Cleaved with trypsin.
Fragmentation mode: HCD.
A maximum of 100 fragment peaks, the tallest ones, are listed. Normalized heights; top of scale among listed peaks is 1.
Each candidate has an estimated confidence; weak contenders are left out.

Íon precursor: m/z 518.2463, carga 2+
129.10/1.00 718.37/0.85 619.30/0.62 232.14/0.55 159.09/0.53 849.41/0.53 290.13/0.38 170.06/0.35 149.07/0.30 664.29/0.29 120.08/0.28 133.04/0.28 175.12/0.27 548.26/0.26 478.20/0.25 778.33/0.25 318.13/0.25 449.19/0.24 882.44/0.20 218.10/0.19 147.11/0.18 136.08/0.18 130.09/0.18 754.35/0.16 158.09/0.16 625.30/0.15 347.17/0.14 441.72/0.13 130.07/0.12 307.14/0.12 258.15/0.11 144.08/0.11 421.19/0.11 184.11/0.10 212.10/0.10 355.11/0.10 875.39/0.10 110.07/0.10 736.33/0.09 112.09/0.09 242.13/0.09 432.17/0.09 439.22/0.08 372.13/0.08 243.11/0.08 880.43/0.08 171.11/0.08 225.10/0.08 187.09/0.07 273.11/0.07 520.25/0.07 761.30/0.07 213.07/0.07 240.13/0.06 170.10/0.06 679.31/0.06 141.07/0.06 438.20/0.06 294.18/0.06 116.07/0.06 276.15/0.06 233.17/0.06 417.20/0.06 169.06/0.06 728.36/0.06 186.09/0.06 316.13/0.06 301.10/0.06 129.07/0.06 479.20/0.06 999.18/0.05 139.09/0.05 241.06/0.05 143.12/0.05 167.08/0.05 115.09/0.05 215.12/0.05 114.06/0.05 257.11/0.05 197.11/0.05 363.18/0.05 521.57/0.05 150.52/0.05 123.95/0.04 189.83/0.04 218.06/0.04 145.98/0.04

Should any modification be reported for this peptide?
Yes (carbamidomethylation on C8).

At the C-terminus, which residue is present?
R = arginine.

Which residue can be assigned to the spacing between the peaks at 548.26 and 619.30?
The gap amounts to 71.04; the matching residue is alanine (A) at residue mass 71.04.

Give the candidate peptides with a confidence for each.
* WMVAVGGC(+57.02)R | 0.99

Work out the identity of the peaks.
112.09 imm(R-NH3); 133.04 imm(C(cam)); 158.09 y1-NH3; 159.09 imm(W); 175.12 y1; 290.13 a2; 318.13 b2; 432.17 y4-NH3; 449.19 y4; 548.26 y5; 619.30 y6; 718.37 y7; 849.41 y8

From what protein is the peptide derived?
Ephrin type-B receptor 6 (EPHB6, O15197), residues 292 to 300.

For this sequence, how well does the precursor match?
We calculate m/z 518.2468, so the error is -0.9 ppm.

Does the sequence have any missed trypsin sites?
It has none.

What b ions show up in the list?
b2.